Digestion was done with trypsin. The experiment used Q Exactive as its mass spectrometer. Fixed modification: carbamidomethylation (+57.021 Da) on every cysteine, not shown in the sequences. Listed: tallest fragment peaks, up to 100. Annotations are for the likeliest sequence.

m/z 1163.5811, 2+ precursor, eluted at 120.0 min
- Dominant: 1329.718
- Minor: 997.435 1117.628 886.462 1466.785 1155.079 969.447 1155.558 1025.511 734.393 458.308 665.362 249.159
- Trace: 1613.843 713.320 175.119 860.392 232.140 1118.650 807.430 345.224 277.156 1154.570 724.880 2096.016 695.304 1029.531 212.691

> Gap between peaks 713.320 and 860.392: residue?
The interval measures 147.072 and matches phenylalanine (F), residue mass 147.068.

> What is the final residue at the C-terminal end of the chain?
R = arginine.

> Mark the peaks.
y1 175.119, y2 232.140, a2 249.159, b2 277.156, y3 345.224, y4 458.308, y12++ 665.362, b6-H2O 695.304, b6 713.320, y13-H2O++ 724.880, y14++ 807.430, b7 860.392, y16++ 886.462, a8 969.447, b8 997.435, y18++ 1025.511, y10 1117.628, parent-H2O++ 1154.570, parent-NH3++ 1155.079, y12 1329.718, y13 1466.785, y14 1613.843

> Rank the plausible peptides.
YIYDSAFHPDTGEKMILIGR [very strong]

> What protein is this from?
Sideroflexin-1 (SFXN1, Q9H9B4, Homo sapiens), residues 73 to 92.

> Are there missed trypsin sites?
1, C-terminal to K14.

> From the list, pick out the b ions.
b2, b6, b7 and b8.

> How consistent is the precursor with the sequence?
With a calculated m/z of 1163.5805, the error comes to +0.6 ppm.